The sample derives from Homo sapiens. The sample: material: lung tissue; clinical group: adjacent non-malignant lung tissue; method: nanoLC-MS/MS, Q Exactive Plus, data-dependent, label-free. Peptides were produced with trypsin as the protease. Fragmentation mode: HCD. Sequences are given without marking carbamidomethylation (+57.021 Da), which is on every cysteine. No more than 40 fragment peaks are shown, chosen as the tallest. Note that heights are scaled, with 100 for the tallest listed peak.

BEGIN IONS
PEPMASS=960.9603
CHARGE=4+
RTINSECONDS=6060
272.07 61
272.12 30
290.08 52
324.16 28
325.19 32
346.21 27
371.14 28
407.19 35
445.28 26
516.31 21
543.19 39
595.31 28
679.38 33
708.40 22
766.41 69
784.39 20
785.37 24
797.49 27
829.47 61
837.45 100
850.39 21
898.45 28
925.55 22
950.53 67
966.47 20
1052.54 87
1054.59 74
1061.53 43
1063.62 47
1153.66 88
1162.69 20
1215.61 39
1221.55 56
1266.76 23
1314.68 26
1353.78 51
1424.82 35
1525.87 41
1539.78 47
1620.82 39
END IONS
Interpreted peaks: [(272.07, "b_2-H2O"), (272.12, "internal VDG"), (290.08, "b_2"), (371.14, "b_3-H2O"), (543.19, "b_5-H2O"), (797.49, "y_7"), (925.55, "y_8"), (1054.59, "y_9"), (1153.66, "y_10"), (1266.76, "y_11"), (1353.78, "y_12"), (1424.82, "y_13"), (1525.87, "y_14")]
Peptide: ECVDGVLGGEDYNHNNINQWTASIVEQSLTHLVK as its M+1 isotope (unlikely); alternatively ECVDGVLGGEDYNHNNIN[Deamidated]QWTASIVEQSLTHLVK (unlikely); alternatively ECVDGVLGGEDYNHN[Deamidated]NINQWTASIVEQSLTHLVK (unlikely); alternatively ECVDGVLGGEDYNHNN[Deamidated]INQWTASIVEQSLTHLVK (unlikely)